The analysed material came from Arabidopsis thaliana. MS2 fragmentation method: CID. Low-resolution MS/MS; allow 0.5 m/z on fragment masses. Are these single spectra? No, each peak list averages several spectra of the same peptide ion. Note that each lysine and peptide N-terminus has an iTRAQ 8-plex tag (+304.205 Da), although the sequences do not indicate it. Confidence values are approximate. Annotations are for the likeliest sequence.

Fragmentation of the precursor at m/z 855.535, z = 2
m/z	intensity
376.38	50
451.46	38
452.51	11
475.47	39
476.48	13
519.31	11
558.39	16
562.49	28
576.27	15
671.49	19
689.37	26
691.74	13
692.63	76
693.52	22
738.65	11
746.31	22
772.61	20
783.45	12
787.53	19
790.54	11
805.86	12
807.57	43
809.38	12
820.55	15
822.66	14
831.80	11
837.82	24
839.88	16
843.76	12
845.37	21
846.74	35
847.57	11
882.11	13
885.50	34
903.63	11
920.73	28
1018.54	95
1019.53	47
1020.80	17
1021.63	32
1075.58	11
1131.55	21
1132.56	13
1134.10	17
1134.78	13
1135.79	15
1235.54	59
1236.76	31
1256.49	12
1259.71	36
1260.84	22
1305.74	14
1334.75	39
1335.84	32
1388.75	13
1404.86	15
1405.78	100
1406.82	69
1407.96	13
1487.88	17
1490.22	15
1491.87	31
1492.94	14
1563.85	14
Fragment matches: 451.46 y1 +K, 692.63 y3 +IQ, 807.57 y4 +D, 920.73 y5 +L, 1021.63 y6 +T, 1134.78 y7 +L, 1235.54 y8 +T, 1334.75 y9 +V, 376.38 b1 +A, 475.47 b2 +V, 576.27 b3 +T, 689.37 b4 +L, 790.54 b5 +T, 903.63 b6 +L, 1018.54 b7 +D, 1131.55 b8 +I, 1259.71 b9 +Q, 558.39 b3-H2O, 671.49 b4-H2O, 772.61 b5-H2O, 846.74 p-H2O++, 452.51 y1 isotope, 476.48 b2 isotope, 693.52 y3 isotope, 1019.53 b7 isotope, 1132.56 b8 isotope, 1260.84 b9 isotope, 1335.84 y9 isotope
Matches:
1. AVTLTLDIQK 0.99
Elemental formula: C63[13C]14H136N18[15N]2O22
Monoisotopic mass: 1709.0548 Da
Cleavages seen: 9 of 9
Order taken from the database: none